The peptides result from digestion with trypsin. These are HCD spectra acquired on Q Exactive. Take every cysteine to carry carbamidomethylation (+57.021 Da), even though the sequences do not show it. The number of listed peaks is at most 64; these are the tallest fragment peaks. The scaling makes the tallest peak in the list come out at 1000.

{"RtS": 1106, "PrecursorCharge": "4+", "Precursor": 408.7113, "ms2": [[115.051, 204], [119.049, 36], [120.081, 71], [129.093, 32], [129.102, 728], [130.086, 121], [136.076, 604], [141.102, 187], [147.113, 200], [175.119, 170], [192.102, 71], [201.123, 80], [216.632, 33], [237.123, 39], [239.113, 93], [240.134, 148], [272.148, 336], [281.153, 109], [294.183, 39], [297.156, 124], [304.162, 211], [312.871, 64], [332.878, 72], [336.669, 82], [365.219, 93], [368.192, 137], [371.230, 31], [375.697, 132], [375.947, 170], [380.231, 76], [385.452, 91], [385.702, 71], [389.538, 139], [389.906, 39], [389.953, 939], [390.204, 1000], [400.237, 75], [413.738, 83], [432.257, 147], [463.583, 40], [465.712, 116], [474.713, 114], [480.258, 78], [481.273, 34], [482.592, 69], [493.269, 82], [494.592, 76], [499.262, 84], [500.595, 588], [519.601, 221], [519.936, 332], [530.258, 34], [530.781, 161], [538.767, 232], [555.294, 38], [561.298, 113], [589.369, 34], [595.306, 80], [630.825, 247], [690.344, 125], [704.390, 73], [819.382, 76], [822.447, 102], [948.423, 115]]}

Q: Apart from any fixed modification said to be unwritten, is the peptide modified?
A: Yes. To report: a diglycine remnant of ubiquitin on K2.

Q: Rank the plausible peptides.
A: EK(+114.04)ALKEEEEKER
Conf.: secure

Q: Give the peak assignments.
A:
y1 175.119
y3++ 216.632
y4-H2O++ 272.148
y4++ 281.153
y2 304.162
y5-H2O++ 336.669
int. LKE 371.230
y3 432.257
y7-H2O++ 465.712
y7++ 474.713
y8-NH3++ 530.258
y8++ 538.767
y4 561.298
y9++ 595.306
y10++ 630.825
y5 690.344
y6 819.382
y7 948.423

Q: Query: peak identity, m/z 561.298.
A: m/z 561.298 is y4: the last 4 residues (EKER), charge 1+.

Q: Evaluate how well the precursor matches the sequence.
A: Since the calculated m/z is 408.7113, the error works out to -0.1 ppm.

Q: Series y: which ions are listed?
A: y1, y2, y3, y4, y5, y6, y7, y8, y9 and y10.